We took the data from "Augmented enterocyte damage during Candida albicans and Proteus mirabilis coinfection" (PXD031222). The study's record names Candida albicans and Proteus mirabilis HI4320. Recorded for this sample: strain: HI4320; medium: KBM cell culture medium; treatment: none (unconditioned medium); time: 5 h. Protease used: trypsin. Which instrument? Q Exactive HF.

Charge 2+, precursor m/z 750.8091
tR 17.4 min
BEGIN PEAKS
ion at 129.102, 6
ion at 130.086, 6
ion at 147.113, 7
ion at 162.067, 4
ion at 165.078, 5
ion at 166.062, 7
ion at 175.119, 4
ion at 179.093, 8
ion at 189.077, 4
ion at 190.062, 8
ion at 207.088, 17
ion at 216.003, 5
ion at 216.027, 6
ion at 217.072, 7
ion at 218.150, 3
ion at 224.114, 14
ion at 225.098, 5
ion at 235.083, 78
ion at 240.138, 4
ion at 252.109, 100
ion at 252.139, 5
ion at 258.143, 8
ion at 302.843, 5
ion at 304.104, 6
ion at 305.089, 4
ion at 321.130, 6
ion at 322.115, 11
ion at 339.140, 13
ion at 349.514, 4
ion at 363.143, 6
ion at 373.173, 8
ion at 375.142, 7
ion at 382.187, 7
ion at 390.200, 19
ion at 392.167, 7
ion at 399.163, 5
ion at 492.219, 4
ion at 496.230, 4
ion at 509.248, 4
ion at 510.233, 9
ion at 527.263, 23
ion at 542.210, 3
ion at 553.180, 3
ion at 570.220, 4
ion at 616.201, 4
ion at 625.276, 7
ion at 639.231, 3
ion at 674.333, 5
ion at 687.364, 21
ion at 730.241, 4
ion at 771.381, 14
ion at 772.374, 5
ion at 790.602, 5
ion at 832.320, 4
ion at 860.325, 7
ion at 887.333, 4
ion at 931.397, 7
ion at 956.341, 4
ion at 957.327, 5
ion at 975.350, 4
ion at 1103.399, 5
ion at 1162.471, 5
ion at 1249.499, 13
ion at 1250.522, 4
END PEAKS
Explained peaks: 252.109: b2 | 235.083: b2-NH3 | 527.263: y4 | 390.200: y3 | 207.088: internal HS-H2O | 771.381: y6 | 224.114: a2 | 339.140: b3 | 1249.499: y10 | 322.115: b3-NH3 | 510.233: y4-NH3 | 373.173: y3-NH3 | 258.143: y2-H2O | 625.276: internal PFHNE | 382.187: internal PFH | 147.113: y1 | 931.397: y7 | 392.167: b4-H2O | 321.130: b3-H2O | 130.086: y1-NH3 | 129.102: y1-H2O | 957.327: b8-NH3 | 225.098: internal HS | 1162.471: y9 | 674.333: y5 | 509.248: y4-H2O | 730.241: b6 | 956.341: b8-H2O | 570.220: b5 | 496.230: internal PFHN | 542.210: a5 | 553.180: b5-NH3
Putative peptide: NHSAC(cam)C(cam)PFHNEK (0.99)
Formula: C61H89N21O20S2
Precursor error: +0.2 ppm
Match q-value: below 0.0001
From protein: DNA primase (dnaG, B4EW59)
Organism: Proteus mirabilis
Order not shown by the fragments: N1-H2, A4-C5, N10-E11